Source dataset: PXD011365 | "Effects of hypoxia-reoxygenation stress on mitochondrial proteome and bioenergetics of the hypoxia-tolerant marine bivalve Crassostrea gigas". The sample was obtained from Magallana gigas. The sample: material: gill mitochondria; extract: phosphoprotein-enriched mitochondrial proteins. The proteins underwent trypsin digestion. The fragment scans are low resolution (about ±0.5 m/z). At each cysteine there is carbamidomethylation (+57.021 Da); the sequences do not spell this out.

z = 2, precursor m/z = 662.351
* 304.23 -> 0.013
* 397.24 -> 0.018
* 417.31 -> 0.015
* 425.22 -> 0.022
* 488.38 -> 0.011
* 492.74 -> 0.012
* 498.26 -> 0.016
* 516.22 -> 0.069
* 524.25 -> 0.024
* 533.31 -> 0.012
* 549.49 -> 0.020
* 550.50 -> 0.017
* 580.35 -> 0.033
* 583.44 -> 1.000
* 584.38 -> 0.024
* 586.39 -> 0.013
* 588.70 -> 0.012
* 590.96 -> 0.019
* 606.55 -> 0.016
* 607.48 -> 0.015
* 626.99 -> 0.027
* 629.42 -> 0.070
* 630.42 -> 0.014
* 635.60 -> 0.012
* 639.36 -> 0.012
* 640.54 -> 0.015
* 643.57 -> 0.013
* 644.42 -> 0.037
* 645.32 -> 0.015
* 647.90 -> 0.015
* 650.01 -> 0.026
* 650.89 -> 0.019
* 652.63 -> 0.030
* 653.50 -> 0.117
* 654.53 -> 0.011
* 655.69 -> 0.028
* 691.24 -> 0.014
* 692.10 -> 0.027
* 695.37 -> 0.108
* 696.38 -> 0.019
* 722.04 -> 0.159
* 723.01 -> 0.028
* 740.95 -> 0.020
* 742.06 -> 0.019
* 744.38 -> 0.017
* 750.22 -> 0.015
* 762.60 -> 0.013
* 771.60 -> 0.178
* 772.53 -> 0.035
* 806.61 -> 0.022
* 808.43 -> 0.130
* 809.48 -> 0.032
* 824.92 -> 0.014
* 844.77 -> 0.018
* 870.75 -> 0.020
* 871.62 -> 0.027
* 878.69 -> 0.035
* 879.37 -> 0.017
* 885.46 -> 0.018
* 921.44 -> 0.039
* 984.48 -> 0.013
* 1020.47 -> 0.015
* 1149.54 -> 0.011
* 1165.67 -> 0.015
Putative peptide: ASPFLIDYIER
How sure: 0.99
Intensity explained: 57% | Taxon: Magallana gigas | Order taken from the database: P3-F4, Y8-R11
Fragment matches: 580.35 (y4); 695.37 (y5); 808.43 (y6); 921.44 (y7); 583.44 (y9^2+); 626.99 (y10^2+); 516.22 (b5); 629.42 (b6); 653.50 (prec-H2O^2+); 630.42 (b6 13C); 696.38 (y5 13C); 809.48 (y6 13C)